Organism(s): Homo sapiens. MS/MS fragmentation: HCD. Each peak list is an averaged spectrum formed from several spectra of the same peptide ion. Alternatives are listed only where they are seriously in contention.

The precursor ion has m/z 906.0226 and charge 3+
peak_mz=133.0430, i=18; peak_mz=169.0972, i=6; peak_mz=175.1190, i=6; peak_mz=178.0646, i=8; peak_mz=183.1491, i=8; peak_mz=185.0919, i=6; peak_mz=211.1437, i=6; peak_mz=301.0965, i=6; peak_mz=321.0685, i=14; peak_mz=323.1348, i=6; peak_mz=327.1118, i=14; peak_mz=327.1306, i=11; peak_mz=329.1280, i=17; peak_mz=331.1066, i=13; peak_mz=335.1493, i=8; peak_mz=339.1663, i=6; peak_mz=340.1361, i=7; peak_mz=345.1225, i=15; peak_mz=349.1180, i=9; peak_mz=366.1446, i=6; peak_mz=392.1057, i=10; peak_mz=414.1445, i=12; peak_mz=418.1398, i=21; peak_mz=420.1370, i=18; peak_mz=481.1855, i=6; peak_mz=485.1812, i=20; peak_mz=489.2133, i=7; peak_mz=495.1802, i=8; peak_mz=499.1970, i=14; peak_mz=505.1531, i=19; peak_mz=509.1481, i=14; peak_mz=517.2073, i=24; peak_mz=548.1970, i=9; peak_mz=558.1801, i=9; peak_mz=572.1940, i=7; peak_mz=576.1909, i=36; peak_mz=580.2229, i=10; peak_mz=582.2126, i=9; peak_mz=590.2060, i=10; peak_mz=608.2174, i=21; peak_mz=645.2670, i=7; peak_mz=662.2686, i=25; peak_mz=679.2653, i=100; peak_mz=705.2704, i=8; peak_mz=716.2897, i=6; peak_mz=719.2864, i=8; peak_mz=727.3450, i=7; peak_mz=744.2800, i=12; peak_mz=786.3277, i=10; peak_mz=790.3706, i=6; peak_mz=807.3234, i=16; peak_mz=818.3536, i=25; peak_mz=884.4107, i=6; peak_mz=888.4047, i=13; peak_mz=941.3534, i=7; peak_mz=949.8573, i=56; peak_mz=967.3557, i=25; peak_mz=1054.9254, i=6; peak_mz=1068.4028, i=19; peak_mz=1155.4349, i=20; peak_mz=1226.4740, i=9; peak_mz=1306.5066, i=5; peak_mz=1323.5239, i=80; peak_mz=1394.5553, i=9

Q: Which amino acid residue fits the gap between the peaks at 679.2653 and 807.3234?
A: Taking the difference yields 128.0581, in agreement with glutamine (Q), residue mass 128.0586.

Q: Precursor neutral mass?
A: It comes to 2715.046 Da, via (m/z − 1.00728) × 3.

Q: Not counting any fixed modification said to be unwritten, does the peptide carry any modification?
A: Affirmative: carbamidomethylation on C3, carbamidomethylation on C4, carbamidomethylation on C10, carbamidomethylation on C11, carbamidomethylation on C17, carbamidomethylation on C21 and carbamidomethylation on C22.

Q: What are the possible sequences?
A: STC[+57.0215]C[+57.0215]VPIPSC[+57.0215]C[+57.0215]APASTC[+57.0215]QPSC[+57.0215]C[+57.0215]R 99%

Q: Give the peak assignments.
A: 133.0430 is immonium C(cam), 169.0972 is int. AP, 175.1190 is y1, 183.1491 is int. PI-CO, 185.0919 is int. PS, 211.1437 is int. PI, 321.0685 is int. C[+57.0215]C[+57.0215], 327.1118 is int. PSC[+57.0215]-H2O, 329.1280 is int. C[+57.0215]AP, 331.1066 is b3-H2O, 335.1493 is y2, 340.1361 is y5++, 345.1225 is int. PSC[+57.0215], 349.1180 is b3, 392.1057 is int. C[+57.0215]C[+57.0215]A, 420.1370 is int. C[+57.0215]C[+57.0215]V, 495.1802 is y3, 505.1531 is int. PSC[+57.0215]C[+57.0215], 509.1481 is b4, 517.2073 is int. PASTC[+57.0215], 576.1909 is int. PSC[+57.0215]C[+57.0215]A, 580.2229 is a5, 582.2126 is y4, 590.2060 is b5-H2O, 608.2174 is b5, 645.2670 is int. PASTC[+57.0215]Q, 662.2686 is y11++, 679.2653 is y5, 705.2704 is b6, 807.3234 is y6, 818.3536 is b7, 949.8573 is y16++, 967.3557 is y7, 1054.9254 is y18++, 1068.4028 is y8, 1155.4349 is y9, 1226.4740 is y10, 1306.5066 is y11-NH3, 1323.5239 is y11, 1394.5553 is y12

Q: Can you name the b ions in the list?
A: b3, b4, b5, b6 and b7.